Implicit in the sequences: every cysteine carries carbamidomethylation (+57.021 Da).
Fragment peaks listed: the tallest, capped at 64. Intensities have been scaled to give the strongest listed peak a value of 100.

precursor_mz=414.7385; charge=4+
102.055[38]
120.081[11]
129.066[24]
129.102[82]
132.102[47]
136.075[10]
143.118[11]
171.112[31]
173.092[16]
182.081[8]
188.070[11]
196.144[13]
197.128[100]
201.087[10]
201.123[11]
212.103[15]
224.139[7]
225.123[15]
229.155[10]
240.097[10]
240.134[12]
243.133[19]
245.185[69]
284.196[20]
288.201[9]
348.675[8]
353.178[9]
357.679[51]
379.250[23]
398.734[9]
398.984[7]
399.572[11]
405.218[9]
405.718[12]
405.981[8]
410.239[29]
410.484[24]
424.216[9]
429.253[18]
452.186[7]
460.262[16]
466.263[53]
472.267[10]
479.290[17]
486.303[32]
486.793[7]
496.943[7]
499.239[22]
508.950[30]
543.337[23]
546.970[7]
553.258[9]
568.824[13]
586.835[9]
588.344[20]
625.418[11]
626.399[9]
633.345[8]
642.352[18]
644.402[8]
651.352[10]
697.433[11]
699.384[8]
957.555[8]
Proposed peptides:
1. QIEAEKAELRVKEL (99%)
PTMs: none
Formula: C72H126N20O24
Backbone bonds with an ion: 7 of 13
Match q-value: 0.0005
Organism: Homo sapiens
Order not shown by the fragments: Q1-I2, A4-E5, A7-E8, R10-E13
Peak identities: 102.06 is immonium E; 132.10 is y1+; 224.14 is b2-H2O+; 225.12 is b2-NH3+; 243.13 is y2-H2O+; 353.18 is b3-H2O+; 379.25 is y6++; 410.24 is p-H2O++++; 410.48 is p-NH3++++; 424.22 is b4-H2O+; 429.25 is y11+++; 472.27 is y12+++; 479.29 is y8++; 508.95 is b13+++; 543.34 is y9++; 553.26 is b5-H2O+; 626.40 is y5-H2O+; 644.40 is y5+; 699.38 is y12-NH3++

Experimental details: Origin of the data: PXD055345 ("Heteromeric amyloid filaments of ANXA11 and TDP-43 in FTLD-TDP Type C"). Sample: Homo sapiens. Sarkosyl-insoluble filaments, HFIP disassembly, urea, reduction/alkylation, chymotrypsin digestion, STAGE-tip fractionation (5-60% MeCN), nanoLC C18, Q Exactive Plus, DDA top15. The sample: material: prefrontal cortex, sarkosyl-insoluble filament extract; clinical group: FTLD-TDP type C; extract: sarkosyl-insoluble, chymotrypsin digest; fraction: 1. Enzymatic digestion was performed using chymotrypsin. For these measurements the instrument was Q Exactive Plus and fragmentation was done by HCD.